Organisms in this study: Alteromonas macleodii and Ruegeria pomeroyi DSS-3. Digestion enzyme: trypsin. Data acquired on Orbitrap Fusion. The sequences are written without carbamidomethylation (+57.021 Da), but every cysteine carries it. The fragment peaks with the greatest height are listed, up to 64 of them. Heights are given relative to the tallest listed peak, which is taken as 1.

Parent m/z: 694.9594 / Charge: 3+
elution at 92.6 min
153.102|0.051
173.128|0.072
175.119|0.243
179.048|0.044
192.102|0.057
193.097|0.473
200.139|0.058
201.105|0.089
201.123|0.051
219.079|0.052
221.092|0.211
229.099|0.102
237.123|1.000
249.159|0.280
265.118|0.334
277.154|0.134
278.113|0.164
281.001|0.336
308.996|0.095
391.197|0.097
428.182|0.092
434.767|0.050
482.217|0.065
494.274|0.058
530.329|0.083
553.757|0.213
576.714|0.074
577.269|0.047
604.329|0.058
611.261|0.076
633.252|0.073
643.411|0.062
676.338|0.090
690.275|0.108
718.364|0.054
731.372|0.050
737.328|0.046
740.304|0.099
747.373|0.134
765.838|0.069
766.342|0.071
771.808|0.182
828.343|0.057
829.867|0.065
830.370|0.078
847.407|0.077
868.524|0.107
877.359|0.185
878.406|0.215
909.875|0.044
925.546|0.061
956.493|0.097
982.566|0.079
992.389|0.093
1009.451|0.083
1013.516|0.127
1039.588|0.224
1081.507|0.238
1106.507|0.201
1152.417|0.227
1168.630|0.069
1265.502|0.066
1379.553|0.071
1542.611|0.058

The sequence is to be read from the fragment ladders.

Neutral precursor mass: 2081.856 Da, from m/z 694.9594 at charge 3+.

The y series goes from the C-terminus, and its starting value is water plus a proton (19.018):
y1 175.119: +156.101 = R
y3 482.217: +307.098 = a gap that could be C(+57.02) + F
y4 611.261: +129.044 = E
y5 740.304: +129.043 = E
y6 877.359: +137.055 = H
y7 992.389: +115.030 = D
y8 1152.417: +160.028 = C(+57.02)
y9 1265.502: +113.085 = L/I
y10 1379.553: +114.051 = N
y11 1542.611: +163.058 = Y
Gap between the last y ion and the whole peptide (MH+): 540.25 = an unassigned stretch

Reading the b ions from the N-terminus, with a proton (1.007) as the start:
b2 265.118: +264.111 = a gap that could be T + Y
b3 428.182: +163.064 = Y

Given the precursor mass, the b ion at 428.182 and the y ion at 1542.611 break bonds that are 113.08 apart: L/I

These singly charged ions give only part of the sequence: [gap 264.111]YLYNLCDHEE[gap 307.098]R. L is written for L/I.

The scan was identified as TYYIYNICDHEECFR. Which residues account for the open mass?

264.111 Da is TY, whose residues add up to 264.111.
307.098 Da is C(cam)F, whose residues add up to 307.099.
The peptide's calculated mass is 2081.861 Da.

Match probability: 99%
Annotated peaks:
* 237.123 = a2
* 265.118 = b2
* 175.119 = y1
* 1152.417 = y8
* 877.359 = y6
* 771.808 = y11^2
* 690.275 = y10^2
* 740.304 = y5
* 391.197 = internal IYN
* 992.389 = y7
* 428.182 = b3
* 611.261 = y4
* 576.714 = y8^2
* 633.252 = y9^2
* 1379.553 = y10
* 1265.502 = y9
* 482.217 = y3
* 1542.611 = y11
* 828.343 = y12^2
* 909.875 = y13^2
Another precursor seems to contribute: LGLPMMAVNNSSR (2+), giving y5 577.269, y6 676.338, y7 747.373, y9 1009.451, y10 1106.507